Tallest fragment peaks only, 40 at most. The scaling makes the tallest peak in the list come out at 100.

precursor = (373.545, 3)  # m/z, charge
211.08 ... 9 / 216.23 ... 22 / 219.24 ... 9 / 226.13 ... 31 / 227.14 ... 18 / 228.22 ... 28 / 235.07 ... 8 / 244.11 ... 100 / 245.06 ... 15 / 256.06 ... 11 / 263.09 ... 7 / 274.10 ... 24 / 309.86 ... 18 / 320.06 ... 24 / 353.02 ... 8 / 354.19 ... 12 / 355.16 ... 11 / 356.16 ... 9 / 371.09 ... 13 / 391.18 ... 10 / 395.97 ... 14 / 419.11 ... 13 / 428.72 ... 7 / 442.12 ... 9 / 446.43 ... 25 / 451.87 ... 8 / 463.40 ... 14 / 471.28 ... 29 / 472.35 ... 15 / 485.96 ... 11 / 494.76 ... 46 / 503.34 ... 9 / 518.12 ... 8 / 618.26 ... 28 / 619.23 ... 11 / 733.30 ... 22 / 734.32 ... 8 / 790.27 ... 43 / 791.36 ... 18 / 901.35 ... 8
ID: INTGDFVKPK - confident
Modified residues: none
Chemical formula: C51H83N13O15
Cleavages seen: 7 of 9
Order not shown by the fragments: V7-K8, P9-K10
Interpreted peaks: 244.11 is y2, 790.27 is y7, 226.13 is y2-H2O, 471.28 is y4, 618.26 is y5, 228.22 is b2, 446.43 is y8(2+), 733.30 is y6, 309.86 is y5(2+), 791.36 is y7 iso1, 395.97 is y7(2+), 354.19 is y3-H2O, 619.23 is y5 iso1, 211.08 is b2-NH3, 503.34 is y9(2+), 734.32 is y6 iso1

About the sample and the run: The analysed material came from Bacillus subtilis subsp. subtilis NCIB 3610 = ATCC 6051 = DSM 10. Sample conditions: strain: NCIB 3610; material: pellicle biofilm cells; time: 28 h. The sample was digested using trypsin. The fragmentation method was HCD. Fragment masses are of low resolution, good to about 0.5 m/z.